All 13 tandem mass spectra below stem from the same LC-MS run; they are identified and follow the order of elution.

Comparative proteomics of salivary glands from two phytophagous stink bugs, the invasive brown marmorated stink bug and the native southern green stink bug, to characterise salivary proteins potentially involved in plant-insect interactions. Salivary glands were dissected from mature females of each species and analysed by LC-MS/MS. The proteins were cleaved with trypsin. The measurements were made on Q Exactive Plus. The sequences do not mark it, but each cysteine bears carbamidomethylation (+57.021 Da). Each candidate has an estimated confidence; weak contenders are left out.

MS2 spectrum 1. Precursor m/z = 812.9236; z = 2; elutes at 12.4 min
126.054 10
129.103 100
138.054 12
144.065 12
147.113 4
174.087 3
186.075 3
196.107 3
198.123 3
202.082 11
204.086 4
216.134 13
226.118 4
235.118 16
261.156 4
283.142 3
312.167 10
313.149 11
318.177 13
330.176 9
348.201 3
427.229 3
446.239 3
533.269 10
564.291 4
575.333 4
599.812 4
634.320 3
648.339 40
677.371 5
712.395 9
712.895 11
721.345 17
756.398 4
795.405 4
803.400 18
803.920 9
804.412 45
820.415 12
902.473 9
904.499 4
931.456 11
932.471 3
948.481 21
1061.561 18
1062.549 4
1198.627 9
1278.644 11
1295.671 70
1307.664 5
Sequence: NSKPHIQVSTSQGNK, very strong, 99%
Formula: C67H113N23O24 | Neutral mass: 1623.833 Da
Fragment assignments: y1-H2O = 129.103, y1 = 147.113, a2 = 174.087, int SK-H2O = 198.123, b2 = 202.082, int SK = 216.134, int PH = 235.118, y2 = 261.156, b3-H2O = 312.167, b3-NH3 = 313.149, y3 = 318.177, b3 = 330.176, int PHI = 348.201, b4 = 427.229, y4 = 446.239, y5 = 533.269, b5 = 564.291, int PHIQV = 575.333, y11++ = 599.812, y6 = 634.320, y12++ = 648.339, b6 = 677.371, y13++ = 712.395, y13++ isotope = 712.895, y7 = 721.345, y8-NH3 = 803.400, parent-H2O++ = 803.920, parent-NH3++ = 804.412, y8 = 820.415, b8 = 904.499, y9-NH3 = 931.456, y9 = 948.481, y10 = 1061.561, y11 = 1198.627, y12-NH3 = 1278.644, y12 = 1295.671, b12 = 1307.664

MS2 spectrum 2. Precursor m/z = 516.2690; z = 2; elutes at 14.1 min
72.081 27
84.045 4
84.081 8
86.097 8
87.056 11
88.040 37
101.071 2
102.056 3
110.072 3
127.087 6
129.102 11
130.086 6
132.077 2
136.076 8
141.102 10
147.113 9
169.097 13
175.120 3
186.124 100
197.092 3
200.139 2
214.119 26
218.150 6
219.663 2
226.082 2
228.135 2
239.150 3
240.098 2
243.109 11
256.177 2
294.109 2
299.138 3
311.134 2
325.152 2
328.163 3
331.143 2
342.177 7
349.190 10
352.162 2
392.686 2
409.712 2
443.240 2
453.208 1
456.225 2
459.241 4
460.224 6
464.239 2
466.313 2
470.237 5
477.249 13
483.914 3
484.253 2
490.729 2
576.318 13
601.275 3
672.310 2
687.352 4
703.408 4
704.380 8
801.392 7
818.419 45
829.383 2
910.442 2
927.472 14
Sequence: NVNQVQMAK, very strong, 99%
Formula: C42H74N14O14S | Neutral mass: 1030.523 Da
Fragment assignments: imm. V = 72.081, imm. Q-NH3 = 84.045, imm. K-NH3 = 84.081, a1 = 87.056, imm. Q = 101.071, y1-H2O = 129.102, y1-NH3 = 130.086, y1 = 147.113, a2 = 186.124, b2-NH3 = 197.092, y2-H2O = 200.139, b2 = 214.119, y2 = 218.150, int QV = 228.135, int NQ = 243.109, b3-NH3 = 311.134, b3 = 328.163, int QMA = 331.143, int VNQ = 342.177, y3 = 349.190, y7++ = 409.712, b4 = 456.225, y4-H2O = 459.241, y4-NH3 = 460.224, int NQVQ = 470.237, y4 = 477.249, y5 = 576.318, y6-NH3 = 687.352, y6 = 704.380, y7-NH3 = 801.392, y7 = 818.419

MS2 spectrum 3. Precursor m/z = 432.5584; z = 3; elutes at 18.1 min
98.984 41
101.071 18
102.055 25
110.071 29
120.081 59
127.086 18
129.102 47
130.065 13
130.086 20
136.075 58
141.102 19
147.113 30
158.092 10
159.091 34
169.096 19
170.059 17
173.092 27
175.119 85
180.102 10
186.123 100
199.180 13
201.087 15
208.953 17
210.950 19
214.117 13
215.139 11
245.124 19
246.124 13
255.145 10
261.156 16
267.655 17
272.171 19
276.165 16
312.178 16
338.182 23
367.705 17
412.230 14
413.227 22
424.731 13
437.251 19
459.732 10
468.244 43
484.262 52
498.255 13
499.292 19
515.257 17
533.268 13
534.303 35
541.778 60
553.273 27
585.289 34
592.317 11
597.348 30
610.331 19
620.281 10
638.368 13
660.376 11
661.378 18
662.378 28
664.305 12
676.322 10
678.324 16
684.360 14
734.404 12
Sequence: NVFSNHLATHR, very strong, 99%
Formula: C56H86N20O16 | Neutral mass: 1294.653 Da
Fragment assignments: imm. H = 110.071, imm. F = 120.081, y1-NH3 = 158.092, y1 = 175.119, a2 = 186.123, b2 = 214.117, y2 = 312.178, y6++ = 367.705, y3 = 413.227, y7++ = 424.731, y8-NH3++ = 459.732, y8++ = 468.244, y4 = 484.262, y9-NH3++ = 533.268, y9++ = 541.778, y5 = 597.348, y6 = 734.404

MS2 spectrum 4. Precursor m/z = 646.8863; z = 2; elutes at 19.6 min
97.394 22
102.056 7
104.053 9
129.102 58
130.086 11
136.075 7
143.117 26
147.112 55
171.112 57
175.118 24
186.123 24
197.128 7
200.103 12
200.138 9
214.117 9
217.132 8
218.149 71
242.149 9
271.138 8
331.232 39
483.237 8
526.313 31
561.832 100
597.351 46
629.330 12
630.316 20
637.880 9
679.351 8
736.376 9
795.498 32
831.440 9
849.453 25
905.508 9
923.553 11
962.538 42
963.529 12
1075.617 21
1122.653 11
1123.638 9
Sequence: VAAGAQHTIIIAK, very strong, 99%
Formula: C58H101N17O16 | Neutral mass: 1291.758 Da
Fragment assignments: y1-H2O = 129.102, y1-NH3 = 130.086, a2 = 143.117, y1 = 147.112, b2 = 171.112, int AQ = 200.103, y2-H2O = 200.138, y2 = 218.149, b3 = 242.149, int AAGA = 271.138, y3 = 331.232, y10++ = 526.313, y11++ = 561.832, y12++ = 597.351, parent-H2O++ = 637.880, b8 = 736.376, y7 = 795.498, b9-H2O = 831.440, b9 = 849.453, b10 = 962.538, b11 = 1075.617, y11 = 1122.653

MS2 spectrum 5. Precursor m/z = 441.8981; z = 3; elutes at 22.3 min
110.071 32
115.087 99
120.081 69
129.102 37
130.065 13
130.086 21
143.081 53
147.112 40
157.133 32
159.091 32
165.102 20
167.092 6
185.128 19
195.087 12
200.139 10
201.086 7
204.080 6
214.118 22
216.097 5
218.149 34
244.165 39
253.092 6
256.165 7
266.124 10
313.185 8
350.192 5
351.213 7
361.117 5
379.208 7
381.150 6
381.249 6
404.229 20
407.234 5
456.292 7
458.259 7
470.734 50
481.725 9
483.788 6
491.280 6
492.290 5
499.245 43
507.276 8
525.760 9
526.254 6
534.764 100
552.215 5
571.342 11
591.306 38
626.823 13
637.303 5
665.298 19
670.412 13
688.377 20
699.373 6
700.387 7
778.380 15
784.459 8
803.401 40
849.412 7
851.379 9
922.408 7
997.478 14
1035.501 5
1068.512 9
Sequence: AAIAGHDGNIWAK, very strong, 99%
Formula: C59H90N18O17 | Neutral mass: 1322.672 Da
Fragment assignments: imm. H = 110.071, a2 = 115.087, y1-H2O = 129.102, y1-NH3 = 130.086, b2 = 143.081, y1 = 147.112, int AI-CO = 157.133, imm. W = 159.091, int GH-CO = 167.092, int AI = 185.128, int GH = 195.087, y2-H2O = 200.139, y2 = 218.149, int HD = 253.092, b3 = 256.165, int AGH = 266.124, int AIAG = 313.185, int IAGH = 379.208, int AGHD = 381.150, y3 = 404.229, y8++ = 470.734, y9++ = 499.245, y10-H2O++ = 525.760, y10-NH3++ = 526.254, y10++ = 534.764, y11++ = 591.306, y12++ = 626.823, y6 = 688.377, y7 = 803.401, y9 = 997.478, y10 = 1068.512

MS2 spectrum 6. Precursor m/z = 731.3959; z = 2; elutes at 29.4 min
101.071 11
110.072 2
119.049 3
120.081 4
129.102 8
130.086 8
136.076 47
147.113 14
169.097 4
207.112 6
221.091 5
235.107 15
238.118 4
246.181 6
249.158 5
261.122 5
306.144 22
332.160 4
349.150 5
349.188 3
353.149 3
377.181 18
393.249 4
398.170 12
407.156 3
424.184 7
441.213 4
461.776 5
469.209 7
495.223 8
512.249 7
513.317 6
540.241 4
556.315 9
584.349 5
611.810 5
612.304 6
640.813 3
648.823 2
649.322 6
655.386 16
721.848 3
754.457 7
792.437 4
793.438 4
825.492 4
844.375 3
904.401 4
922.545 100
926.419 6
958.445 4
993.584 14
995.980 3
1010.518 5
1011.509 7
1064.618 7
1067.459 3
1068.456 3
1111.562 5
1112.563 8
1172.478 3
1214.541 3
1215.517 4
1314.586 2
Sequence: YAYAAPAVAAPVAAR, very strong, 99%
Formula: C68H104N18O18 | Neutral mass: 1460.777 Da
Fragment assignments: imm. Y = 136.076, int AP = 169.097, a2 = 207.112, b2 = 235.107, int AYA = 306.144, int AYAA = 377.181, b3 = 398.170, a4 = 441.213, y10++ = 461.776, b4 = 469.209, a5 = 512.249, y5 = 513.317, b5 = 540.241, y6 = 584.349, y7 = 655.386, y8 = 754.457, y9 = 825.492, y10 = 922.545, y11 = 993.584, y12 = 1064.618
Likely also present: YGQTSMHVYFVK/2 at m/z 730.36, with y1 = 147.113, b2 = 221.091, y2 = 246.181, b3 = 349.150, y3 = 393.249, y4 = 556.315, y6 = 792.437, b8 = 904.401, b9 = 1067.459, y9 = 1111.562

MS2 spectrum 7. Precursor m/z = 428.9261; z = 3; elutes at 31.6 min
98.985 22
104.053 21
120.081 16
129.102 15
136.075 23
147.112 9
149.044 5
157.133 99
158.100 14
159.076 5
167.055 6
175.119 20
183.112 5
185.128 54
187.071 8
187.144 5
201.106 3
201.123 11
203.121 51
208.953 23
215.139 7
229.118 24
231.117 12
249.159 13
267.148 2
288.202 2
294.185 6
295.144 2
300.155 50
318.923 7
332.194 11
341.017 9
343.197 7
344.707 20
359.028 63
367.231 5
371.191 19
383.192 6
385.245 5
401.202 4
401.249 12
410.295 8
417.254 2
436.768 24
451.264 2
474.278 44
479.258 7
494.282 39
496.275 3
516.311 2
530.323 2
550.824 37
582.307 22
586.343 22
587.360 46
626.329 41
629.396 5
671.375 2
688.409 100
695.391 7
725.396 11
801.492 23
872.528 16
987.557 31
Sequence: LAIDALALSNKR, very strong, 99%
Formula: C56H101N17O17 | Neutral mass: 1283.756 Da
Fragment assignments: a2 = 157.133, int DA-CO = 159.076, y1 = 175.119, int LS-H2O = 183.112, b2 = 185.128, int DA = 187.071, int LS = 201.123, int ID = 229.118, int AID = 300.155, y6++ = 344.707, int AIDA = 371.191, int LALS = 385.245, y7++ = 401.249, y3 = 417.254, y8++ = 436.768, y9++ = 494.282, y10++ = 550.824, y11++ = 586.343, y6 = 688.409, y7 = 801.492, y8 = 872.528, y9 = 987.557

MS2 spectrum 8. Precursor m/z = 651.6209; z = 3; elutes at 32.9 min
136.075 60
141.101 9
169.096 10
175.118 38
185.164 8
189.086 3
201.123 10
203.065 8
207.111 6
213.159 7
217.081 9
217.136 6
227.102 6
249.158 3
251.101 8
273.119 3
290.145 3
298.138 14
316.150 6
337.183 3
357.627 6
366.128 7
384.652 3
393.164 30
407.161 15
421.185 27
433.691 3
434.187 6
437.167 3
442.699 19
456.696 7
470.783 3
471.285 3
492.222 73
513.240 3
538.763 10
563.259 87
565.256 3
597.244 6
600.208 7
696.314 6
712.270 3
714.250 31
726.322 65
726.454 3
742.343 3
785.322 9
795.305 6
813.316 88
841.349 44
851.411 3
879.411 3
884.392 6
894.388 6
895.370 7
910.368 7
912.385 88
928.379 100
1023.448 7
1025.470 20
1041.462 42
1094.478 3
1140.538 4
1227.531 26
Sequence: TDMDHNVVISDYAAMDR, very strong, 99%
Formula: C80H125N23O30S2 | Neutral mass: 1951.841 Da
Fragment assignments: imm. Y = 136.075, y1 = 175.118, int VI-CO = 185.164, a2 = 189.086, int IS = 201.123, int SD = 203.065, int VI = 213.159, b2 = 217.081, y2-NH3 = 273.119, y2 = 290.145, int ISD-H2O = 298.138, int ISD = 316.150, b6++ = 357.627, int SDY = 366.128, b7++ = 407.161, y3 = 421.185, int SDYA = 437.167, b8++ = 456.696, y4 = 492.222, b9++ = 513.240, y5 = 563.259, b5 = 600.208, b6 = 714.250, y6 = 726.322, a7 = 785.322, b7-H2O = 795.305, b7 = 813.316, y7 = 841.349, a8 = 884.392, y8-H2O = 910.368, b8 = 912.385, y8 = 928.379, y9-H2O = 1023.448, b9 = 1025.470, y9 = 1041.462, y10 = 1140.538, b11 = 1227.531

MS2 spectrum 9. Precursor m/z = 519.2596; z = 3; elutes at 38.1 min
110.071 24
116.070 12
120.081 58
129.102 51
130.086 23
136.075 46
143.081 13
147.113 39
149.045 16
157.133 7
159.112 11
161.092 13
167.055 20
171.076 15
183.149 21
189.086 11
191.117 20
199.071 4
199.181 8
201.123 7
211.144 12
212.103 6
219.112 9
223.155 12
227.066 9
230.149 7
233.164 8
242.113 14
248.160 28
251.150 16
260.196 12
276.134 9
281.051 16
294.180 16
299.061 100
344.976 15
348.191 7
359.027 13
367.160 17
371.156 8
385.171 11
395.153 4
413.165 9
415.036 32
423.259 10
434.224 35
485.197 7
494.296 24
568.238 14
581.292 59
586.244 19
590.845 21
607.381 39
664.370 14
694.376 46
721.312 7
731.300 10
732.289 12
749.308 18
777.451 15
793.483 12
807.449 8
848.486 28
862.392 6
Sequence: NPASDTYIIFGETK, very strong, 99%
Formula: C70H106N16O24 | Neutral mass: 1554.757 Da
Fragment assignments: y2-NH3++ = 116.070, imm. F = 120.081, y1-H2O = 129.102, y1-NH3 = 130.086, imm. Y = 136.075, y1 = 147.113, b2 = 212.103, y2-H2O = 230.149, y2 = 248.160, int PASD = 371.156, y4 = 434.224, b5 = 485.197, b6-H2O = 568.238, y5 = 581.292, b6 = 586.244, y6 = 694.376, a7 = 721.312, b7-H2O = 731.300, b7-NH3 = 732.289, b7 = 749.308, b8 = 862.392

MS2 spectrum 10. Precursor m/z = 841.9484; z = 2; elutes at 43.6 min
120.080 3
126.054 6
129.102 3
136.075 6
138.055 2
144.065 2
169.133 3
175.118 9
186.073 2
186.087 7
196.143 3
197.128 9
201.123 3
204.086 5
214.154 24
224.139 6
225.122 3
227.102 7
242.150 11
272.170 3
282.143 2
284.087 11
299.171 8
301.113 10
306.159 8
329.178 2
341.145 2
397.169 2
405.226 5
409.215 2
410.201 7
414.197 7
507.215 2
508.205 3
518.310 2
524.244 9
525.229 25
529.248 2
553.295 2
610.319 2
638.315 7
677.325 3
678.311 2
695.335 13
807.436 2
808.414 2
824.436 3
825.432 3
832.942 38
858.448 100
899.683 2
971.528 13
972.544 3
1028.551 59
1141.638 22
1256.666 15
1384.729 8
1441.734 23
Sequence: QLGQDLGLPNEIVMR, very strong, 99%
Formula: C72H123N21O23S | Neutral mass: 1681.882 Da
Fragment assignments: y1 = 175.118, int GQ = 186.087, a2 = 214.154, b2-H2O = 224.139, b2-NH3 = 225.122, b2 = 242.150, b3-NH3 = 282.143, b3 = 299.171, int GQD = 301.113, y2 = 306.159, int PNE = 341.145, y3 = 405.226, b4-H2O = 409.215, b4-NH3 = 410.201, int LGQD = 414.197, y4 = 518.310, b5-H2O = 524.244, b5-NH3 = 525.229, int PNEIV = 553.295, b6-NH3 = 638.315, b7-NH3 = 695.335, b8-H2O = 807.436, b8-NH3 = 808.414, parent-H2O++ = 832.942, y7 = 858.448, y8 = 971.528, y9 = 1028.551, y10 = 1141.638, y11 = 1256.666, y12 = 1384.729, y13 = 1441.734

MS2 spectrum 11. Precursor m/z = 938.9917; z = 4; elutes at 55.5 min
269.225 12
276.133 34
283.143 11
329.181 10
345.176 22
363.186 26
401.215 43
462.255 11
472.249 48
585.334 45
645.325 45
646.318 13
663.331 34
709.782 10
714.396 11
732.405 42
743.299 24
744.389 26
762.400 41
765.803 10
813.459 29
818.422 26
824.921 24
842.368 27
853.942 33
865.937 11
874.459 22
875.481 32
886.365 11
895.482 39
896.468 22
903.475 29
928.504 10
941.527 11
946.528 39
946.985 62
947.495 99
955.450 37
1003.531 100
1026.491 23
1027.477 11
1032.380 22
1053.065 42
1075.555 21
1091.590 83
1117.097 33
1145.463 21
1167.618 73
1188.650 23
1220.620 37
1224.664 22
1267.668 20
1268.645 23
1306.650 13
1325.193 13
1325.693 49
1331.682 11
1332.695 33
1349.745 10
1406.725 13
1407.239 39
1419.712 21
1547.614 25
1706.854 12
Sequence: FQKPVNVQYDSLTQVISVAATDKEPVYFLAPER, very strong, 99%
Formula: C172H266N42O52 | Neutral mass: 3751.938 Da
Fragment assignments: b2 = 276.133, int TQV = 329.181, int TDK = 345.176, y3 = 401.215, b8-H2O++ = 462.255, y4 = 472.249, y5 = 585.334, b6 = 714.396, y6 = 732.405, b7 = 813.459, y14++ = 818.422, b14++ = 824.921, y15++ = 853.942, b15-NH3++ = 865.937, b15++ = 874.459, y16++ = 903.475, b8 = 941.527, y17++ = 946.985, y17++ isotope = 947.495, y18++ = 1003.531, y19++ = 1053.065, y9 = 1091.590, y20++ = 1117.097, y21++ = 1167.618, y10 = 1220.620, y23++ = 1267.668, b11 = 1306.650, y24++ = 1325.193, b24++ = 1331.682, y25++ = 1406.725, y25++ isotope = 1407.239, b12 = 1419.712, y15 = 1706.854

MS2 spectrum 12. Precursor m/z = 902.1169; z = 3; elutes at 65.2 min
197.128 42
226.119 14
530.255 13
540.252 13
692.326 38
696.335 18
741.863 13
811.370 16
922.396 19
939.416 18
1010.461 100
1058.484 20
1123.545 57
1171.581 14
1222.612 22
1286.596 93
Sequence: IPFYGSYTEIDPVVIAQDGVDMFK, strong, 90%
Formula: C126H186N26O38S | Neutral mass: 2703.329 Da
Fragment assignments: int PV = 197.128, y4 = 540.252, y6 = 696.335, y7 = 811.370, y8-NH3 = 922.396, y8 = 939.416, y9 = 1010.461, b9 = 1058.484, y10 = 1123.545, b10 = 1171.581, y11 = 1222.612, b11 = 1286.596

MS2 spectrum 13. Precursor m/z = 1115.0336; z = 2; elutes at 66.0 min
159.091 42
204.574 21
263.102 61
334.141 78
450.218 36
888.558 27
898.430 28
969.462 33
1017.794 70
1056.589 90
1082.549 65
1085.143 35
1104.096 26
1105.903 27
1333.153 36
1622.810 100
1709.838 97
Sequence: DFAWSPTDNILAYWVSESK, strong, 90%
Formula: C104H145N23O32 | Neutral mass: 2228.053 Da
Fragment assignments: imm. W = 159.091, b2 = 263.102, b3 = 334.141, y4 = 450.218, y7 = 898.430, y8 = 969.462, y9 = 1082.549, y14 = 1622.810, y15 = 1709.838